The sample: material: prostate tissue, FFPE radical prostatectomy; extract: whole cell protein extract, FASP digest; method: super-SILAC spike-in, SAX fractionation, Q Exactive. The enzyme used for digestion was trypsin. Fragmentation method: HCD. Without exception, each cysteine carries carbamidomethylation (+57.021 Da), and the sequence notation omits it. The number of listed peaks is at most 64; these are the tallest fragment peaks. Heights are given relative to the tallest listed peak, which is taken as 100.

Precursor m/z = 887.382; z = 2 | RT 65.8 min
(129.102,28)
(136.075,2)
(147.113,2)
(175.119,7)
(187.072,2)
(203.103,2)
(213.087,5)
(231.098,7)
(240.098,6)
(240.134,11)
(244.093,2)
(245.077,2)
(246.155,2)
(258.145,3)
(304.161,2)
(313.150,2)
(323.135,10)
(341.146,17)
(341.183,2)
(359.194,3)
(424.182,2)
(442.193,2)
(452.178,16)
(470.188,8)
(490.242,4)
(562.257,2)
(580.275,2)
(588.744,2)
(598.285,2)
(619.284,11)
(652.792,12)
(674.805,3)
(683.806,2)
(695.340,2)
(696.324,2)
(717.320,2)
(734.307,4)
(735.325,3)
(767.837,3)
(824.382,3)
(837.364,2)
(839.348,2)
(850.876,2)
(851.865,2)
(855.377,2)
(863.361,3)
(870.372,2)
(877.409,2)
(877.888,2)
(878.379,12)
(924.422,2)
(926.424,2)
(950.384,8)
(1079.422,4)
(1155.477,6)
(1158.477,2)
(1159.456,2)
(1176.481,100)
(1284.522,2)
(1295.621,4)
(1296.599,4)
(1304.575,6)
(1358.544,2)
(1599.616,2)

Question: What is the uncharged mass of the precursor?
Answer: 1772.749 Da. Working: subtract the proton mass 1.00728 from the m/z, then multiply by 2.

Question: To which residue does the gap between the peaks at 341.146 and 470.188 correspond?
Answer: Here the gap is 129.042, a match for glutamate (E) with its residue mass of 129.043.

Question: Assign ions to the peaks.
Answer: [(175.119, "y1"), (203.103, "int(TE-CO)"), (213.087, "int(TE-H2O)"), (231.098, "int(TE)"), (240.098, "b2"), (240.134, "int(EK-H2O)"), (245.077, "int(ED)"), (258.145, "int(EK)"), (304.161, "y2"), (313.150, "a3"), (323.135, "b3-H2O"), (341.146, "b3"), (341.183, "int(TEK-H2O)"), (359.194, "int(TEK)"), (442.193, "a4"), (452.178, "b4-H2O"), (470.188, "b4"), (490.242, "y3"), (580.275, "b5-H2O"), (588.744, "y9^2"), (598.285, "b5"), (619.284, "y4"), (652.792, "y10^2"), (695.340, "b6"), (734.307, "y5"), (767.837, "y12^2"), (824.382, "b7"), (863.361, "y6"), (878.379, "precursor-H2O^2"), (950.384, "y7"), (1079.422, "y8"), (1155.477, "b10"), (1158.477, "y9-H2O"), (1159.456, "y9-NH3"), (1176.481, "y9"), (1284.522, "b11"), (1304.575, "y10")]

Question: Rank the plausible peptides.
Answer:
#1 [Gln->pyro-Glu]-QQTEKPESEDEWER - confident, 99%

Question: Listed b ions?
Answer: b2, b3, b4, b5, b6, b7, b10 and b11.